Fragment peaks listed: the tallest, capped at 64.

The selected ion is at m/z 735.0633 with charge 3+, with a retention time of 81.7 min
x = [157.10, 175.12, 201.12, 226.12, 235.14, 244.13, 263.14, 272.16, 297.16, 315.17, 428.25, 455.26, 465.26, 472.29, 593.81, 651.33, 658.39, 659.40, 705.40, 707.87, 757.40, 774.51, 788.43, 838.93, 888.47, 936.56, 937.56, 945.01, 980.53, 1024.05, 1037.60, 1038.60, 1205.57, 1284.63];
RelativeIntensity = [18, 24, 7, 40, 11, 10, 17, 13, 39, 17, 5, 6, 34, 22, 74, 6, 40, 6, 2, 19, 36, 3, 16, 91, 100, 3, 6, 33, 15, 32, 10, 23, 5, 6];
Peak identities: 157.10 b2 | 175.12 y1 | 201.12 int. IS | 226.12 b3-H2O | 235.14 int. VY-CO | 244.13 b3 | 263.14 int. VY | 272.16 int. SAI | 297.16 b4-H2O | 315.17 b4 | 428.25 b5 | 455.26 y4-NH3 | 465.26 y8++ | 472.29 y4 | 593.81 y11++ | 651.33 y12++ | 658.39 y6 | 707.87 y13++ | 757.40 y14++ | 838.93 y15++ | 888.47 y16++ | 945.01 y17++ | 980.53 y18++ | 1024.05 y19++ | 1284.63 y12-NH3
Leading candidate: GVSAIVYVIDAADRDSVPISR
Match confidence: 99%
Chemical formula: C96H159N27O32
Calculated mass: 2202.1644 Da
Mass error: +1.6 ppm
Backbone bonds with an ion: 13 of 20
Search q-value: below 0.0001
Neutral mass: 2202.168 Da

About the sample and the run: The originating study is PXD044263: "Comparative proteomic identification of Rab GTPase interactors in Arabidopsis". In terms of species, the sample is from Arabidopsis thaliana. The sample: strain: Col-0; material: roots; treatment: naphthyl acetic acid; dose: 5 µM; time: 3 days after treatment (17 days growth); medium: 0.3x Murashige and Skoog, 1% sucrose, liquid; extract: anti-GFP co-immunoprecipitation of crosslinked microsomes. The enzyme used for digestion was trypsin. Instrument: Q Exactive.